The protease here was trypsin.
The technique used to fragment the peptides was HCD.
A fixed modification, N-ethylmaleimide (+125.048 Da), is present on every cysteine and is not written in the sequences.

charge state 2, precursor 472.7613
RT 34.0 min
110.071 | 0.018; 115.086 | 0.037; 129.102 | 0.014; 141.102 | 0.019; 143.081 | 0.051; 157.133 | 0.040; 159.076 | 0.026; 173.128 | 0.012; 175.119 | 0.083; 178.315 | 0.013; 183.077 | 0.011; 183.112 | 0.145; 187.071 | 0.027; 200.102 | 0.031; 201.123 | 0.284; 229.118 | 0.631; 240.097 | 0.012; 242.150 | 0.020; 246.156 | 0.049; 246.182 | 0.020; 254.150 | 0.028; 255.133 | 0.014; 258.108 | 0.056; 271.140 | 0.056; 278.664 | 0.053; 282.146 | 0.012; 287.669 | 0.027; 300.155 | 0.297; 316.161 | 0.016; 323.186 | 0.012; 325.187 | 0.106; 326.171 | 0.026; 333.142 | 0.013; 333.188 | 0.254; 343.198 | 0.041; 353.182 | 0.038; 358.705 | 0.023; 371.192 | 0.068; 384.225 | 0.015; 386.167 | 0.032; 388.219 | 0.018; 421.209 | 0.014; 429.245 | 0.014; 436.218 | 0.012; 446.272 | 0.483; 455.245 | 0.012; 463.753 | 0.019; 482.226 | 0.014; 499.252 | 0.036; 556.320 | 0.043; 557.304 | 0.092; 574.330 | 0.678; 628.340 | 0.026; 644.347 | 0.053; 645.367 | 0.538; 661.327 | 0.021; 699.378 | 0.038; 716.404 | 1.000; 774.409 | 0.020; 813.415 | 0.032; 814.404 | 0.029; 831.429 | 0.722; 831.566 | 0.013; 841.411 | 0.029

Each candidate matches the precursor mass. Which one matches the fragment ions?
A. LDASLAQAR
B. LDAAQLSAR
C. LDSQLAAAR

B

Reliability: very high, 99%
Peaks accounted for: 115.086 int AA-28, 143.081 int AA, 159.076 int SA, 175.119 y1, 187.071 int DA, 200.102 int AQ, 201.123 a2, 229.118 b2, 242.150 int QL, 246.156 y2, 258.108 int DAA, 271.140 int AAQ, 278.664 y5-18(2+), 282.146 b3-18, 287.669 y5(2+), 300.155 b3, 316.161 y3-17, 323.186 y6(2+), 333.188 y3, 343.198 a4, 353.182 b4-18, 358.705 y7(2+), 371.192 b4, 384.225 int AAQL, 386.167 int DAAQ, 429.245 y4-17, 446.272 y4, 463.753 p-18(2+), 482.226 b5-17, 499.252 b5, 556.320 y5-18, 557.304 y5-17, 574.330 y5, 628.340 y6-17, 645.367 y6, 716.404 y7, 813.415 y8-18, 814.404 y8-17, 831.429 y8